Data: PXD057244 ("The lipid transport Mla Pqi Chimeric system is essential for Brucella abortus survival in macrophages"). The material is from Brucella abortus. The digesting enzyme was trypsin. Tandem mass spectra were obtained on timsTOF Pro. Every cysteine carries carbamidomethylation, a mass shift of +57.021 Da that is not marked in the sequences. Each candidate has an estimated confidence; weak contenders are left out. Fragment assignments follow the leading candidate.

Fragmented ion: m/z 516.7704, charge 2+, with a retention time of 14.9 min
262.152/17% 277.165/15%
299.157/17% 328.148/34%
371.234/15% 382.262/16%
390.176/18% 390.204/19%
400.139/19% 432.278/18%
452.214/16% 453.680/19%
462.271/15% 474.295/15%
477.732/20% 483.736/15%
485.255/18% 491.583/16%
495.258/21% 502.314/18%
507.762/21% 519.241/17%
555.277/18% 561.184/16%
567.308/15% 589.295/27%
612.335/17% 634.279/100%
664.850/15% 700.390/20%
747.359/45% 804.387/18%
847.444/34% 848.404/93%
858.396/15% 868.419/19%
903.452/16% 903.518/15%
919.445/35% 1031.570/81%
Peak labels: 634.279 y(5); 848.404 y(7); 747.359 y(6); 919.445 y(8); 507.762 precursor-18^2; 390.204 y(3); 262.152 y(2)
Best candidate: IATLDEQSR (99%)
Modifications: none
Theoretical neutral mass: 1031.5247 Da
Precursor error: +1.5 ppm
Explained intensity: 33%
Cleavages seen: 6 of 8
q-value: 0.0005
Protein: Kinesin (BruAb1_1029, Q57DA5)
Location: 427-435
Order not fixed by the main ion series: D5-E6, S8-R9